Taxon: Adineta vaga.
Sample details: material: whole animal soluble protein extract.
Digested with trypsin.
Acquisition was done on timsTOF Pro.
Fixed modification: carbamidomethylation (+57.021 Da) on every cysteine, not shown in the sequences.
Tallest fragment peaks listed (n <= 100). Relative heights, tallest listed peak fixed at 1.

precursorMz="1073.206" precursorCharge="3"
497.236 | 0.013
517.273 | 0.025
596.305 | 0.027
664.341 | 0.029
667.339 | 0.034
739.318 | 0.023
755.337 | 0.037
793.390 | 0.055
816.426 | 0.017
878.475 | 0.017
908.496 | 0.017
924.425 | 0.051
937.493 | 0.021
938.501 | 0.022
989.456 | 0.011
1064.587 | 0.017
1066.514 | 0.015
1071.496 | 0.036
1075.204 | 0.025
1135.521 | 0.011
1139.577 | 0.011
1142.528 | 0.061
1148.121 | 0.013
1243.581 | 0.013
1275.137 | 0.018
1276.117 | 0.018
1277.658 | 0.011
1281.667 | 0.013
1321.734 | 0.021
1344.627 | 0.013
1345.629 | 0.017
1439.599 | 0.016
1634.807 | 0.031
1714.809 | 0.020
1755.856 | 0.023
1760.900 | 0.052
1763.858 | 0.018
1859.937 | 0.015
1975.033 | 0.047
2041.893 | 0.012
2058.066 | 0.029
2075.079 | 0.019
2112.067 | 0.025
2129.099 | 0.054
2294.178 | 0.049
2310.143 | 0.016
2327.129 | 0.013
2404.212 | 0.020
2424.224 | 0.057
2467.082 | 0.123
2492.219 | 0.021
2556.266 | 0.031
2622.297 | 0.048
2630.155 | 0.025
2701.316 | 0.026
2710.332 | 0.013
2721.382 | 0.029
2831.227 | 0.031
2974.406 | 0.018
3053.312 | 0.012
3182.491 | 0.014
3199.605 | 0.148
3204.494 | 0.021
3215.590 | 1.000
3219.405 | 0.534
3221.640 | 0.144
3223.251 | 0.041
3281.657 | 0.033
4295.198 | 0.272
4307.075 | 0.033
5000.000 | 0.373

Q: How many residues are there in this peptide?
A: It contains 28 residues.

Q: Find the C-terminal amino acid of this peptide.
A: R, arginine.

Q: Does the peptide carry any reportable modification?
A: No, none.

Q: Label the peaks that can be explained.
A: y4 (517.273), y5 +F (664.341), y6 +E (793.390), y7 +M (924.425), y8 +F (1071.496), y9 +A (1142.528), y10 +T (1243.581), y11 +T (1344.627), y14 +QEI (1714.809), y19 (2310.143), y21++ +QL (1276.117), y22 +A (2622.297), y23 +V (2721.382), b5 (497.236), b6 +V (596.305), b7 +A (667.339), b9 +QL (908.496), b10 +R (1064.587), b15++ (816.426), b16 +E (1760.900), b17++ +I (937.493), b18 +T (1975.033), b21 +TAF (2294.178), b24 +MEF (2701.316), b19-H2O (2058.066), b20-H2O (2129.099), y11 M+1 (1345.629)

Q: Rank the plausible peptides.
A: ANDPVVAQLRPDQVQEITTAFMEFDINR (99%)

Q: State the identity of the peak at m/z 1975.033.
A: You are looking at b18 at m/z 1975.033, which corresponds to the first 18 residues (ANDPVVAQLRPDQVQEIT), charge 1+.

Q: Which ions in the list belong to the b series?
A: b5, b6, b7, b9, b10, b15, b16, b17, b18, b21 and b24.

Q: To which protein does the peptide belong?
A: EF-hand domain-containing protein (VCS650_LOCUS16764, A0A814JQT4, Adineta steineri), residues 2 to 29; the same sequence is also encoded elsewhere (other genes: 4).

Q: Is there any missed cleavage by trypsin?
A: Count: 0.